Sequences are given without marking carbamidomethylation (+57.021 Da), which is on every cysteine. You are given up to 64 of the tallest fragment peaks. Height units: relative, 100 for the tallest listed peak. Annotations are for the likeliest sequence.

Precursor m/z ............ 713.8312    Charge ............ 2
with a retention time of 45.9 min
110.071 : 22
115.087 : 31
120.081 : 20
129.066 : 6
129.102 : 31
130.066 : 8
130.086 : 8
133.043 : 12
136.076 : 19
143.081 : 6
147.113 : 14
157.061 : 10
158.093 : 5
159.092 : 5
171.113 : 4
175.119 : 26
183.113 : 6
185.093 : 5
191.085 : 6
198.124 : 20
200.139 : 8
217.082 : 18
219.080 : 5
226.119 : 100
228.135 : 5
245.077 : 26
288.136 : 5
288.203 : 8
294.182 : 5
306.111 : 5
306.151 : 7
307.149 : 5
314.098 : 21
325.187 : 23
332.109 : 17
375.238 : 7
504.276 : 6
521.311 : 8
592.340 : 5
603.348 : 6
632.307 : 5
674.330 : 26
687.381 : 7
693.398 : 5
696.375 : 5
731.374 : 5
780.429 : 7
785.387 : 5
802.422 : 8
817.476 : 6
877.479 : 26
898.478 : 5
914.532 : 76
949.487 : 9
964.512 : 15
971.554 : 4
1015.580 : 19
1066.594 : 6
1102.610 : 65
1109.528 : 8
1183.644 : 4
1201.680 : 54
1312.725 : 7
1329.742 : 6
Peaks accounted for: 147.113 y1, 521.311 y4, 592.340 y5, 693.398 y6, 780.429 y7, 877.479 y8, 964.512 y9, 245.077 b2, 332.109 b3, 129.102 y1-H2O, 130.086 y1-NH3, 504.276 y4-NH3, 314.098 b3-H2O, 217.082 a2, 306.111 internal-SMS, 632.307 internal-PSTAFQ, 120.081 Imm-F
Peptide call: DESMSPSTAFQVK
ID confidence: near certain
Formula: C60H95N15O23S; Precursor mass error: +2.3 ppm; Backbone bonds with an ion: 9 of 12; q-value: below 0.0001; Protein match: Contactin-1 (CNTN1, G1SX46); Residues: 771-783; Taxon: Oryctolagus cuniculus; Precursor neutral mass: 1425.648 Da; Residues whose order the peaks leave open: D1-E2, F10-V12
Probable co-eluting peptide: EWCFKPCEIR, 2+, precursor 712.83. Ions: 175.119 y1, 288.203 y2, 674.330 y5, 802.422 y6, 949.487 y7, 1109.528 y8

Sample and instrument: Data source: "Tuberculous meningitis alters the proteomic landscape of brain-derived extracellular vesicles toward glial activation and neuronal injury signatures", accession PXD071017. Organism(s): Oryctolagus cuniculus. Conditions of this sample: material: brain-derived extracellular vesicles. The protease used was trypsin. Which instrument? Orbitrap Exploris 240.